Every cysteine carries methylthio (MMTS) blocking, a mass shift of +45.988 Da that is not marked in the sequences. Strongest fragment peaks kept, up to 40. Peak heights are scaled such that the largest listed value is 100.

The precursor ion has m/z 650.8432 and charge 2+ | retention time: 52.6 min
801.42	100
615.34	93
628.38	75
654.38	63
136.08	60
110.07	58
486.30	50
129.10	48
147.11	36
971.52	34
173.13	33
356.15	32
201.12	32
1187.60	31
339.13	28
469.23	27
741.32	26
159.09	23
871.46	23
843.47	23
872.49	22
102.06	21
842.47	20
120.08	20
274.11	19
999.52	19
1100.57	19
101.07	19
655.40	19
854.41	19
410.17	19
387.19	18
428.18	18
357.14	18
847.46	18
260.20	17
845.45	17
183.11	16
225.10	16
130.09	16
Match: ISEGIWPEEIK
Probability correct: 98%
PTMs: none | Elemental formula: C60H93N13O19 | Calculated monoisotopic mass: 1299.6711 Da | Precursor error: +0.6 ppm | Share of listed intensity explained: 49% | Protein match: Dolichyl-diphosphooligosaccharide--protein glycosyltransferase subunit STT3 (STT3, P39007) | Location: 593-603 | Taxon: Saccharomyces cerevisiae | Neutral mass: 1299.672 Da | Residues whose order the peaks leave open: P7-E9
Peak assignments:
801.42	100 <y6>
615.34	93 <y5>
628.38	75 <unknown>
654.38	63 <unknown>
136.08	60 <unknown>
110.07	58 <unknown>
486.30	50 <unknown>
129.10	48 <y1-18>
147.11	36 <y1>
971.52	34 <y8>
173.13	33 <a2>
356.15	32 <internal-PEE>
201.12	32 <b2>
1187.60	31 <y10>
339.13	28 <unknown>
469.23	27 <internal-PEEI>
741.32	26 <unknown>
159.09	23 <immonium W>
871.46	23 <unknown>
843.47	23 <unknown>
872.49	22 <unknown>
102.06	21 <immonium E>
842.47	20 <unknown>
120.08	20 <unknown>
274.11	19 <internal-SEG>
999.52	19 <unknown>
1100.57	19 <y9>
101.07	19 <unknown>
655.40	19 <unknown>
854.41	19 <unknown>
410.17	19 <unknown>
387.19	18 <b4>
428.18	18 <unknown>
357.14	18 <unknown>
847.46	18 <unknown>
260.20	17 <y2>
845.45	17 <unknown>
183.11	16 <b2-18>
225.10	16 <unknown>
130.09	16 <y1-17>

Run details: The sample comes from Saccharomyces cerevisiae. Recorded for this sample: material: mitochondria; method: Orbitrap Exploris 480, DDA positive mode. The digest was prepared with trypsin.